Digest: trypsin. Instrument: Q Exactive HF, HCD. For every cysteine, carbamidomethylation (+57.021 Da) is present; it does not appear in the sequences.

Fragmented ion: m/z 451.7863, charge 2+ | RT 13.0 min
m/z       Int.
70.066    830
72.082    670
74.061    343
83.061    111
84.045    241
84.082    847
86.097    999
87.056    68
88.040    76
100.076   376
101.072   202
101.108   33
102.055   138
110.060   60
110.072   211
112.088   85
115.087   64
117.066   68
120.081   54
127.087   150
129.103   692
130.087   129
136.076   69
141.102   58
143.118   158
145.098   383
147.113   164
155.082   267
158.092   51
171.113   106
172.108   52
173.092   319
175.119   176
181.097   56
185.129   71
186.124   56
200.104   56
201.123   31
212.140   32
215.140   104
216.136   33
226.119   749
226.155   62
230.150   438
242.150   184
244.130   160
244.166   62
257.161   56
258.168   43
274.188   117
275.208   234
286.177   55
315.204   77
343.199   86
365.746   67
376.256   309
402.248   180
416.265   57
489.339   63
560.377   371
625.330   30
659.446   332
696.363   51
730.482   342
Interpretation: ATAVAITKK - 0.99
Calculated monoisotopic mass: 901.5597 Da
Intensity explained: 69%
Precursor neutral mass: 901.558 Da
Residues the ladder does not order: none
Fragment matches: y1 at 147.11 | y2 at 275.21 | y3 at 376.26 | y4 at 489.34 | y5 at 560.38 | y6 at 659.45 | y7 at 730.48 | y7^2+ at 365.75 | y8^2+ at 416.27 | b2 at 173.09 | b3 at 244.13 | b4 at 343.20 | y1-H2O at 129.10 | y1-NH3 at 130.09 | b2-H2O at 155.08 | b3-H2O at 226.12 | a2 at 145.10 | a3 at 216.14 | a4 at 315.20 | internal AV-CO at 143.12 | internal AV at 171.11 | internal AI at 185.13 | internal TK-H2O at 212.14 | internal IT at 215.14 | internal TK at 230.15 | internal AVA at 242.15 | internal AIT at 286.18 | V immonium at 72.08 | T immonium at 74.06 | K-NH3 immonium at 84.08 | L/I immonium at 86.10 | K immonium at 101.11